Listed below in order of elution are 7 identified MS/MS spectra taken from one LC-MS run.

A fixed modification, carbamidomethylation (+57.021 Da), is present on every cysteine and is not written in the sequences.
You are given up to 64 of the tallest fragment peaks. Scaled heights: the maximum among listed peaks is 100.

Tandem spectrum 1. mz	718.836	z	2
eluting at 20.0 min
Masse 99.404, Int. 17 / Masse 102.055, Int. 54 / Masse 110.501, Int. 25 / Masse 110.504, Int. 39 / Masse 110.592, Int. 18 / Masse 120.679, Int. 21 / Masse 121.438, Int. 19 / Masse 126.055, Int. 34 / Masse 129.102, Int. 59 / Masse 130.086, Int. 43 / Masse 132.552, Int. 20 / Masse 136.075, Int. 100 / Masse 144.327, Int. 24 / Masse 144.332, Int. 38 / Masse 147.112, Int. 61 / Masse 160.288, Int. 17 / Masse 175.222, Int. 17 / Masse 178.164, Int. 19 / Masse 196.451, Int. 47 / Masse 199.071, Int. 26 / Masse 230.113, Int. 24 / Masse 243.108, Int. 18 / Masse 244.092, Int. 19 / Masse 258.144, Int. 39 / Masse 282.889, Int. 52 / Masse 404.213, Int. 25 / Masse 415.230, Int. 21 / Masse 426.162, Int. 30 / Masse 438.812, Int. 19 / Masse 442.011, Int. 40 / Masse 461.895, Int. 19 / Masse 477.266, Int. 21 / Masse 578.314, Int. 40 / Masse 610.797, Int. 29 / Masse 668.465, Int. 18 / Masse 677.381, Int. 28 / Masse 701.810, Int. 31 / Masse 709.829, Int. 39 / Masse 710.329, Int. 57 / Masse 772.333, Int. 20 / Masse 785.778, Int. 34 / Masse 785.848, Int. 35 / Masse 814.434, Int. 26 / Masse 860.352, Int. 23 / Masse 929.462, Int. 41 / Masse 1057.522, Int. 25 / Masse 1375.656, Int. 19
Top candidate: ESYQDHVTTTQK, very high, 99%
Modified residues: none; Molecular formula: C60H93N17O24; Matched intensity: 49%; Bonds covered: 8 of 11; Residues whose order the peaks leave open: E1-S2, T9-Q11
Annotated peaks: 102.055 (a1) | 129.102 (y1-H2O) | 130.086 (y1-NH3) | 136.075 (imm. Y) | 147.112 (y1) | 199.071 (b2-H2O) | 230.113 (int TQ) | 244.092 (int QD) | 258.144 (y2-NH3) | 477.266 (y4) | 578.314 (y5) | 610.797 (y10++) | 677.381 (y6) | 709.829 (p-H2O++) | 710.329 (p-H2O++ 13C) | 814.434 (y7) | 929.462 (y8) | 1057.522 (y9)

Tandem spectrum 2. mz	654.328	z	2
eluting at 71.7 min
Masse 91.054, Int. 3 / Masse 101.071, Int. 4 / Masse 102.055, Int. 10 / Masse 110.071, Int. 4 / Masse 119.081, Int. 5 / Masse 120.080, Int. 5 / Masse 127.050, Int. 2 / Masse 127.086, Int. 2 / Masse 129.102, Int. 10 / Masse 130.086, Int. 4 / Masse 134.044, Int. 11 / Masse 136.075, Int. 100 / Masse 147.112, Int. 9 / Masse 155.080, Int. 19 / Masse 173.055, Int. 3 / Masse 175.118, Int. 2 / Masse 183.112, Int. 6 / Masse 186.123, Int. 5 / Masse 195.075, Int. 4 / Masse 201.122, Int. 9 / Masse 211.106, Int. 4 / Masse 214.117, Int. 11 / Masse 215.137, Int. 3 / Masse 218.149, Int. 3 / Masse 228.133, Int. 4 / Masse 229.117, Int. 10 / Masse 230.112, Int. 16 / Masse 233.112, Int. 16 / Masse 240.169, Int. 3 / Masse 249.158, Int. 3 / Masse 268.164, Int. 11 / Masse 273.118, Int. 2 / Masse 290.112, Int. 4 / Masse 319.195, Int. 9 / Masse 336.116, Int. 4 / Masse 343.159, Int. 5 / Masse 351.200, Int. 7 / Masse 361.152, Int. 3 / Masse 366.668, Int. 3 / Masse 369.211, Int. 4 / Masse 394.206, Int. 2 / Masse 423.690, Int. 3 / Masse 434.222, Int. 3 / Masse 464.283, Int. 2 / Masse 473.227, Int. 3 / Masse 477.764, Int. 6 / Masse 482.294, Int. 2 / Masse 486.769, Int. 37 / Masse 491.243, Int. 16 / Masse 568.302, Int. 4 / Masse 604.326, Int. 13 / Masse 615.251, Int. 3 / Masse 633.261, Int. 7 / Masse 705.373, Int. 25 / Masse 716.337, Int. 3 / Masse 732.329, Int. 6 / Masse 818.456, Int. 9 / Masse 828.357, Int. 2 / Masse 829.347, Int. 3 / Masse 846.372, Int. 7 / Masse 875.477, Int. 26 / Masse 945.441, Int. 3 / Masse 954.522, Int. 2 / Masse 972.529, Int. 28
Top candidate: GDYPGLTIGDTAK, very high, 99%
Modified residues: none; Molecular formula: C57H90N14O21; Matched intensity: 65%; Bonds covered: 11 of 12; Residues whose order the peaks leave open: G1-D2
Annotated peaks: 127.086 (int PG-CO) | 129.102 (y1-H2O) | 130.086 (y1-NH3) | 136.075 (imm. Y) | 147.112 (y1) | 155.080 (int PG) | 173.055 (b2) | 201.122 (y2-NH3) | 215.137 (int LT) | 218.149 (y2) | 268.164 (int PGL) | 319.195 (y3) | 336.116 (b3) | 369.211 (int PGLT) | 434.222 (y4) | 473.227 (y5-H2O) | 477.764 (y10-H2O++) | 482.294 (int PGLTI) | 486.769 (y10++) | 491.243 (y5) | 568.302 (y11++) | 604.326 (y6) | 705.373 (y7) | 818.456 (y8) | 875.477 (y9) | 954.522 (y10-H2O) | 972.529 (y10)

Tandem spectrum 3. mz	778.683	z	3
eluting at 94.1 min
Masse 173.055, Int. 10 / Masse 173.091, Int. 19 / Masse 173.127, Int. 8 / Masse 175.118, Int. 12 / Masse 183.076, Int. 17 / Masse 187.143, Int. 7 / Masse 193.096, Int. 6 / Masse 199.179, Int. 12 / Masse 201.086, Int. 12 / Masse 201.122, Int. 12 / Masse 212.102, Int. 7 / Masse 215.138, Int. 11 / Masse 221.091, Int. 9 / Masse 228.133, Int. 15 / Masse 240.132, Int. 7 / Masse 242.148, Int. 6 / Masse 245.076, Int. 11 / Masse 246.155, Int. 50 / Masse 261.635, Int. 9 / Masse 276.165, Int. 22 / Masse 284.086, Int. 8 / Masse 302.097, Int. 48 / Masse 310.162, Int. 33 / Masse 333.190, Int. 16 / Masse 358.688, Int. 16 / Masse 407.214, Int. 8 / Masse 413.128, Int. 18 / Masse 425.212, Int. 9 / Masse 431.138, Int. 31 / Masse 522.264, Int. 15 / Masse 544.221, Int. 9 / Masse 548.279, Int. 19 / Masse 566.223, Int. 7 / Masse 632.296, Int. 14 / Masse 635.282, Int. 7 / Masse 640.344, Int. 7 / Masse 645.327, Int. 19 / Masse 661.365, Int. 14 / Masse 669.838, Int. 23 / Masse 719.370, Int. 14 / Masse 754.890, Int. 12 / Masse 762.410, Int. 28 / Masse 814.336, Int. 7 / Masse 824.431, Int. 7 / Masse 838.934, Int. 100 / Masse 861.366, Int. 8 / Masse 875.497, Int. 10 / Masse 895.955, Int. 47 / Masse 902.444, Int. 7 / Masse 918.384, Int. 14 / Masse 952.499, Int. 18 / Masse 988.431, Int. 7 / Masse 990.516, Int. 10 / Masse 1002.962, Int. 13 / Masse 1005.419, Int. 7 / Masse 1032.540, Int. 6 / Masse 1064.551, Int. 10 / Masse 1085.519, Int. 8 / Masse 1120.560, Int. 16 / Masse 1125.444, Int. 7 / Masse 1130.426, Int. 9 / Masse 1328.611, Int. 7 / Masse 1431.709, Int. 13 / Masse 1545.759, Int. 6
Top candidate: EAEPYDHSVDNSDLTLSQWK, high, 90%
Modified residues: none; Molecular formula: C101H148N26O38; Matched intensity: 17%; Bonds covered: 8 of 19; Residues whose order the peaks leave open: E1-A2, P4-S12, S17-Q18, W19-K20
Annotated peaks: 173.091 (a2) | 183.076 (b2-H2O) | 201.086 (b2) | 333.190 (y2) | 548.279 (y4) | 661.365 (y5) | 762.410 (y6) | 875.497 (y7) | 990.516 (y8) | 1002.962 (y17++) | 1125.444 (b10-H2O)

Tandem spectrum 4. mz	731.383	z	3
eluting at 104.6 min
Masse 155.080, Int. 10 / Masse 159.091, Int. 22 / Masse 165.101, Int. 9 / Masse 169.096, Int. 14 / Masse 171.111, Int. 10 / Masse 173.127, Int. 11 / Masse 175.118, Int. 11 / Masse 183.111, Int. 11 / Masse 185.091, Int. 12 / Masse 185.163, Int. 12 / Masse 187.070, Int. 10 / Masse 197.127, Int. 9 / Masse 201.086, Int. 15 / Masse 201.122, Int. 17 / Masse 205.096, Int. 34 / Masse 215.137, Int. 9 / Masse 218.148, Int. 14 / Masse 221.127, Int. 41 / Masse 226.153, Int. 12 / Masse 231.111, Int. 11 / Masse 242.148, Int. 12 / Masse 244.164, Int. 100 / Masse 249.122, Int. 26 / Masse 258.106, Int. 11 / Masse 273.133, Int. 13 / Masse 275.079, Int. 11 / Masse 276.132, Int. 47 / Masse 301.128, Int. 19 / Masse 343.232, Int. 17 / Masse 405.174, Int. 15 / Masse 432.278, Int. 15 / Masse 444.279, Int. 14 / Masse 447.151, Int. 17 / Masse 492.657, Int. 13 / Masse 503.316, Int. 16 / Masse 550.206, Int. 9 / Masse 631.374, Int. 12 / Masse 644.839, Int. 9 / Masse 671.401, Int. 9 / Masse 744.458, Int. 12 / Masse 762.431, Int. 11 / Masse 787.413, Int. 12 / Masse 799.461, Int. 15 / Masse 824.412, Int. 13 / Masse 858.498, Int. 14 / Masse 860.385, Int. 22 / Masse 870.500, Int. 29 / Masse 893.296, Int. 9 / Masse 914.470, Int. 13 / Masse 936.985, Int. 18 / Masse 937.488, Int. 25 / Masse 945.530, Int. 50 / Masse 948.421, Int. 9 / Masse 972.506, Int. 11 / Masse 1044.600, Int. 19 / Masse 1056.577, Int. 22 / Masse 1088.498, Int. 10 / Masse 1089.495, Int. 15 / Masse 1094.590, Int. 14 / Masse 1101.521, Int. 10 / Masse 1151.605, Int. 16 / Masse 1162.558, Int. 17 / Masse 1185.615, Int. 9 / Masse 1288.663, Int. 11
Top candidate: TFAPAMTAIHGPPITGPNVSGR, high, 90%
Modified residues: none; Molecular formula: C97H154N28O28S; Matched intensity: 18%; Bonds covered: 7 of 21; Residues whose order the peaks leave open: T1-F2, P4-I9, P12-V19, S20-G21
Annotated peaks: 175.118 (y1) | 221.127 (a2) | 231.111 (b2-H2O) | 249.122 (b2) | 644.839 (y13++) | 936.985 (y19++) | 937.488 (b19++) | 972.506 (y20++) | 1094.590 (y11) | 1151.605 (y12) | 1288.663 (y13)

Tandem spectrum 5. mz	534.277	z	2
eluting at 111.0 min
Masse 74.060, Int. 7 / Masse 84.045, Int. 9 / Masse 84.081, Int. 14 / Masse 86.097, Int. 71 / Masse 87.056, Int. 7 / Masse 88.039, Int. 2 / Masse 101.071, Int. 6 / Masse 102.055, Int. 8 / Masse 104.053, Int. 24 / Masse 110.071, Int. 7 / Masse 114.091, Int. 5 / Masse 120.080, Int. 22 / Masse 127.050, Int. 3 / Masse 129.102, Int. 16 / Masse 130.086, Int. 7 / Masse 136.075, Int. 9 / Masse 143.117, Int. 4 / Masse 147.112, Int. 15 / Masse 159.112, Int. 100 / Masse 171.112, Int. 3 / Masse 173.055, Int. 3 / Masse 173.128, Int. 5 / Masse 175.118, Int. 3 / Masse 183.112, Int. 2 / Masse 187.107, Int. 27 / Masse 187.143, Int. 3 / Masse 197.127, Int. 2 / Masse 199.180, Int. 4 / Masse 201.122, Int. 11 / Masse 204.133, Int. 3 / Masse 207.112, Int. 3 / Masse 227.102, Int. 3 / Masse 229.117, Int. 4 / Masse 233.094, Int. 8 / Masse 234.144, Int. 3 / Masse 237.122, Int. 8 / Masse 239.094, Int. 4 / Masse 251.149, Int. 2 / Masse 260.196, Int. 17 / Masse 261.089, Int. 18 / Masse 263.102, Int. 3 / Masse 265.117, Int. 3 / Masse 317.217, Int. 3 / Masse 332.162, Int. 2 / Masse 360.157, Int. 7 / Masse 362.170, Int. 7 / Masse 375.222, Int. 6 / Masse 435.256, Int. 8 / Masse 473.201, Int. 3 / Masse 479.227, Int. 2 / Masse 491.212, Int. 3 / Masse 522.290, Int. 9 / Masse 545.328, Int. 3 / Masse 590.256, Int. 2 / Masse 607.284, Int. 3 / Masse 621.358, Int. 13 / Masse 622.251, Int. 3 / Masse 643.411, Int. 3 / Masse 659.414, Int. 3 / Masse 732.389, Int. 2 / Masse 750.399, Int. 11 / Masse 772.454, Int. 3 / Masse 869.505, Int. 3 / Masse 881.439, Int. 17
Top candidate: SVMEVFDLK, very high, 99%
Modified residues: none; Molecular formula: C48H78N10O15S; Matched intensity: 76%; Bonds covered: 7 of 8; Residues whose order the peaks leave open: S1-V2
Annotated peaks: 84.045 (imm. E-H2O) | 84.081 (imm. K-NH3) | 86.097 (imm. L/I) | 88.039 (imm. D) | 102.055 (imm. E) | 104.053 (imm. M) | 120.080 (imm. F) | 129.102 (y1-H2O) | 130.086 (y1-NH3) | 147.112 (y1) | 159.112 (a2) | 187.107 (b2) | 201.122 (int EV-CO) | 229.117 (int EV) | 233.094 (int ME-CO) | 260.196 (y2) | 261.089 (int ME) | 263.102 (int FD) | 360.157 (int VME) | 362.170 (int VFD) | 375.222 (y3) | 491.212 (int EVFD) | 522.290 (y4) | 621.358 (y5) | 732.389 (y6-H2O) | 750.399 (y6) | 881.439 (y7)

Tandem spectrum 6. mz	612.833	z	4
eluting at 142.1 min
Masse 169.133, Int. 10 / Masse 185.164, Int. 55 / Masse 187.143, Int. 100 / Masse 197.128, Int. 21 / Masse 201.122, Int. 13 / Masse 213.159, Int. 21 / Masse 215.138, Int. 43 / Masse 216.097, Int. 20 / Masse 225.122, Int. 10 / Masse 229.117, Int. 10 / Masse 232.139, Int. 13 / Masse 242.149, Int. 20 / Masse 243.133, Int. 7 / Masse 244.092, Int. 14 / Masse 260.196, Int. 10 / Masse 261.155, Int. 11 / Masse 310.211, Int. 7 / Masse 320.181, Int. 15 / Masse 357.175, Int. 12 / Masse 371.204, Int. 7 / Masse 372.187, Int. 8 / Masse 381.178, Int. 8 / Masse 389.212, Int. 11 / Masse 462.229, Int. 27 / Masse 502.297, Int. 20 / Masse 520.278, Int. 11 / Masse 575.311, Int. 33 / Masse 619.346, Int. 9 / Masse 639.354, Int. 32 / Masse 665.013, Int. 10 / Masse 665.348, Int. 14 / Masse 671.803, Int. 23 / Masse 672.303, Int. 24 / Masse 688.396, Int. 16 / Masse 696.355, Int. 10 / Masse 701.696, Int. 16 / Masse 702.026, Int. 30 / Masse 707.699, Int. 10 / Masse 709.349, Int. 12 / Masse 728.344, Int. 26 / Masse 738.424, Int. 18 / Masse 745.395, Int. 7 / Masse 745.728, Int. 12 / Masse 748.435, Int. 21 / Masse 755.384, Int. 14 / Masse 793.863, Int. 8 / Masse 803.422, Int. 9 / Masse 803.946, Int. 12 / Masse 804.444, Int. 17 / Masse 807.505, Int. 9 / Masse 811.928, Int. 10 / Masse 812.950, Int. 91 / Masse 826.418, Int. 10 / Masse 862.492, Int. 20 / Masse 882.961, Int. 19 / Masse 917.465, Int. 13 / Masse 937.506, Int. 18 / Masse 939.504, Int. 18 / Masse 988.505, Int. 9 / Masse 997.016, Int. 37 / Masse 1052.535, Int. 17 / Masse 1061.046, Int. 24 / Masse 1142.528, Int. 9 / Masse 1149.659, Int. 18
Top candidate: LTIQDLIERQEEEIVHLQNK, very high, 99%
Modified residues: none; Molecular formula: C106H178N30O36; Matched intensity: 41%; Bonds covered: 11 of 19; Residues whose order the peaks leave open: L1-T2, E8-I14, N19-K20
Annotated peaks: 187.143 (a2) | 197.128 (b2-H2O) | 215.138 (b2) | 261.155 (y2) | 310.211 (b3-H2O) | 320.181 (y5++) | 357.175 (int IQD) | 371.204 (y3-H2O) | 372.187 (y3-NH3) | 389.212 (y3) | 502.297 (y4) | 639.354 (y5) | 665.013 (y16+++) | 665.348 (y16+++ 13C) | 707.699 (y17+++) | 738.424 (y6) | 745.395 (y18+++) | 745.728 (y18+++ 13C) | 826.418 (y13++) | 882.961 (y14++) | 939.504 (y15++) | 988.505 (y16-NH3++) | 997.016 (y16++) | 1052.535 (y17-NH3++) | 1061.046 (y17++)

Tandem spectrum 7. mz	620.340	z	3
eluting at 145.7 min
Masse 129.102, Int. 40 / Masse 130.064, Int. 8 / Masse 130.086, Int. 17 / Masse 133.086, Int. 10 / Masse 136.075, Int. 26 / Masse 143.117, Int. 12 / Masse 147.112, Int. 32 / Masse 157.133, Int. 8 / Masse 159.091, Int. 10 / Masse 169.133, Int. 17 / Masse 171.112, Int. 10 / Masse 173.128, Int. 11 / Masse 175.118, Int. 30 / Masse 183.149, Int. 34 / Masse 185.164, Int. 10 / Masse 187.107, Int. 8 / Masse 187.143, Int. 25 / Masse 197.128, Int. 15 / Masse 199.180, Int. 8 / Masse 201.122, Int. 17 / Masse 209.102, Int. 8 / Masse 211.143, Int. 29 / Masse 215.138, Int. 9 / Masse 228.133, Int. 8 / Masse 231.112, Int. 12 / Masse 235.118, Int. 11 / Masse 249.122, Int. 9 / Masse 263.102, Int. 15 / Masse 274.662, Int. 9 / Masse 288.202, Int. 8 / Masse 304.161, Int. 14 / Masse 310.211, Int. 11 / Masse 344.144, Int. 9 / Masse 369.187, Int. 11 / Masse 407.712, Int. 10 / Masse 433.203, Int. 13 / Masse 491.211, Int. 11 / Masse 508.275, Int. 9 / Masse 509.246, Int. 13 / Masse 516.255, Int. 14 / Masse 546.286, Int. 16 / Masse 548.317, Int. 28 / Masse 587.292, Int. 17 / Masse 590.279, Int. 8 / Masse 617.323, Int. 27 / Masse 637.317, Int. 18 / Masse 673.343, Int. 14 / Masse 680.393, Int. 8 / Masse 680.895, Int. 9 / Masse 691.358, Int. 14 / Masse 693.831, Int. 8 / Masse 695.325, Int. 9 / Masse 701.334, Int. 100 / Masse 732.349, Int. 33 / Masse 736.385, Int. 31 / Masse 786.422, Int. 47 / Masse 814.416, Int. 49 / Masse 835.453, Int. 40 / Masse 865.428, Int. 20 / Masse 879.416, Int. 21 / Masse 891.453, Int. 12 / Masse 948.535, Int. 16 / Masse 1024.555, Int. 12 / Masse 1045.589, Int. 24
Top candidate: RPDFANLPLVVEDFVK, very high, 99%
Modified residues: none; Molecular formula: C87H135N21O24; Matched intensity: 47%; Bonds covered: 12 of 15; Residues whose order the peaks leave open: R1-D3, F14-V15
Annotated peaks: 129.102 (y1-H2O) | 130.086 (y1-NH3) | 147.112 (y1) | 197.128 (y3++) | 310.211 (int PLV) | 344.144 (int VED) | 369.187 (b3) | 407.712 (b7++) | 491.211 (int VEDF) | 508.275 (y4) | 516.255 (b4) | 587.292 (b5) | 637.317 (y5) | 673.343 (a6) | 701.334 (b6) | 736.385 (y6) | 786.422 (a7) | 814.416 (b7) | 835.453 (y7) | 948.535 (y8) | 1024.555 (b9) | 1045.589 (y9)

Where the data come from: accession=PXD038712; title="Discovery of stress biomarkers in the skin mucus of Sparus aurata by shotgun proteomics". The sample analysed here came from Sparus aurata. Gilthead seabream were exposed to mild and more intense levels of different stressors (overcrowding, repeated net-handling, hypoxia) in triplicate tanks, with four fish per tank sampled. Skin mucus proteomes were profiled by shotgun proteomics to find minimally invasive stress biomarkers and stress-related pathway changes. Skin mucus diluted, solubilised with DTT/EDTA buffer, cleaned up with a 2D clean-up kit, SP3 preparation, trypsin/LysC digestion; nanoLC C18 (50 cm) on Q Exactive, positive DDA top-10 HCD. Conditions of this sample: material: skin mucus; treatment: hypoxia. For digestion, trypsin was used. Acquisition instrument: Q Exactive.